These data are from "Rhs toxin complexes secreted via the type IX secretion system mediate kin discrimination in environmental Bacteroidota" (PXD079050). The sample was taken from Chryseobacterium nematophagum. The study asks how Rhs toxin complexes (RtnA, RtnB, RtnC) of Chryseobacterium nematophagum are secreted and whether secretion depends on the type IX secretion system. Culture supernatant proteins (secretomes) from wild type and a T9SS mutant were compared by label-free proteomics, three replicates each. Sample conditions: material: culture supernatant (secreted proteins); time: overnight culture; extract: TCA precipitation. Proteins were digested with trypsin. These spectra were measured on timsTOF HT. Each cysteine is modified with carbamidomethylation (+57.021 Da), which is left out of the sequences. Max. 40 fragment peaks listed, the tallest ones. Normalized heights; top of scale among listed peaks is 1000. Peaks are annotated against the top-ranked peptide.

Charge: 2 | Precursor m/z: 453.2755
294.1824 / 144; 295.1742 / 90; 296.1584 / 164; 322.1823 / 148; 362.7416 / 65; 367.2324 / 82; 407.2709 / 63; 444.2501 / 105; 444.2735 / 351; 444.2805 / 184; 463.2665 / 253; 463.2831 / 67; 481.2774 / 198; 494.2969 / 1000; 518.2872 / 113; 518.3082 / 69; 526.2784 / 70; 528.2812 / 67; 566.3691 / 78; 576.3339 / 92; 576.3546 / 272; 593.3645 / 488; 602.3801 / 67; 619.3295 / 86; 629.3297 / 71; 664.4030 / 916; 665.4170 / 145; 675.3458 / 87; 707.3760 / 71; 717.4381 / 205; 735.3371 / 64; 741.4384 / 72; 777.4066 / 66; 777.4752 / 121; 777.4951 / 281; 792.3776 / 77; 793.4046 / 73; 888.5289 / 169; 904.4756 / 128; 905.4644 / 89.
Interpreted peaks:
| m/z | ion |
|---|---|
| 294.18 | y2 |
| 407.27 | y3 |
| 494.30 | y4 |
| 593.36 | y5 |
| 664.40 | y6 |
| 777.50 | y7 |
| 576.33 | y5-NH3 |
| 295.17 | b3-H2O |
| 296.16 | b3-NH3 |
| 481.28 | b5-H2O |
| 741.44 | b7-H2O |
| 444.27 | prec-H2O²⁺ |
Peptide: QLAVSLFK (99%)
Modified residues: none | Molecular formula: C43H72N10O11 | Theoretical neutral mass: 904.5382 Da | Precursor error: -1.9 ppm | Matched intensity: 55% | Backbone bonds with an ion: 6 of 7 | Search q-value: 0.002 | Protein match: Fumarate hydratase class II (fumC, A0A3M7LEN2) | Taxon: Chryseobacterium nematophagum | Stretches of unproven order: F7-K8